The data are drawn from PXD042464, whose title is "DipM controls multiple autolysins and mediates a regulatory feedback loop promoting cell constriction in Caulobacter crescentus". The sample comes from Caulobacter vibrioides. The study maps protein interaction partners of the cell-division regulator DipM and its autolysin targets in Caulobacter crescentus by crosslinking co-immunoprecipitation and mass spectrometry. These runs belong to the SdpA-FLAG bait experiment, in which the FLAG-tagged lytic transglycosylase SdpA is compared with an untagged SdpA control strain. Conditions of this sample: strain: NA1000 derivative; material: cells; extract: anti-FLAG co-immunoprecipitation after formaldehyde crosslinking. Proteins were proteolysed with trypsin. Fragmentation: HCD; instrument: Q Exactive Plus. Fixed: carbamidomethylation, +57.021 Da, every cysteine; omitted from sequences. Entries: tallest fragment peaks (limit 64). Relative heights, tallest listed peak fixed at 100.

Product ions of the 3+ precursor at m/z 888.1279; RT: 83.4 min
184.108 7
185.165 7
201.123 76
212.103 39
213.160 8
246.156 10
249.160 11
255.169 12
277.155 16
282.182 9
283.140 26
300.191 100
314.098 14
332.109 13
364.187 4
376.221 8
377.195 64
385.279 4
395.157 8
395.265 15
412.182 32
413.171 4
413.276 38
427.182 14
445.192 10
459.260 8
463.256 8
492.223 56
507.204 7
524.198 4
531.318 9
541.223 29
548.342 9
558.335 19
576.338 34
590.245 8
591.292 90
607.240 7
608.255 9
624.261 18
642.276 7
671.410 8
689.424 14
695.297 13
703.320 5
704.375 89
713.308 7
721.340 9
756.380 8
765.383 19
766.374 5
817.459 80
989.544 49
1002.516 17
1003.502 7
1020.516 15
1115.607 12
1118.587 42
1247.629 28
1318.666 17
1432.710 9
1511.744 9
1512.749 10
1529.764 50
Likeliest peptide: SLVLYIDDTLPNAEETALLVDMAR
Conf.: high, 99%
Formula: C117H192N28O40S
Mass error: +1.8 ppm
Explained intensity: 87%
Cleavages seen: 18 of 23
Protein match: Soluble lytic murein transglycosylase SdpA (sdpA, A0A0H3C7P1)
Neutral mass: 2661.362 Da
Order not shown by the fragments: S1-L2, D7-T9, T16-A17, A23-R24
Peak labels: 300.191 is b3 | 591.292 is y5 | 704.375 is y6 | 817.459 is y7 | 201.123 is b2 | 377.195 is y3 | 492.223 is y4 | 1529.764 is y14 | 989.544 is y9 | 1118.587 is y10 | 212.103 is PN internal | 413.276 is b4 | 576.338 is b5 | 412.182 is PNAE internal | 541.223 is PNAEE internal | 1247.629 is y11 | 283.140 is PNA internal | 765.383 is y14 2+ | 1318.666 is y12 | 1002.516 is b9-H2O | 277.155 is LY internal | 395.265 is b4-H2O | 1020.516 is b9 | 314.098 is DDT-H2O internal | 689.424 is b6 | 332.109 is DDT internal | 1115.607 is b10-H2O | 249.160 is LY-CO internal | 246.156 is y2 | 1512.749 is y14-H2O isotope | 445.192 is IDDT internal | 548.342 is a5 | 282.182 is b3-H2O | 1511.744 is y14-H2O | 1432.710 is y13 | 376.221 is VLY internal | 671.410 is b6-H2O | 756.380 is y14-H2O 2+ | 213.160 is LV internal | 185.165 is LV-CO internal | 507.204 is YIDD internal | 184.108 is PN-CO internal | 642.276 is PNAEET internal | 385.279 is a4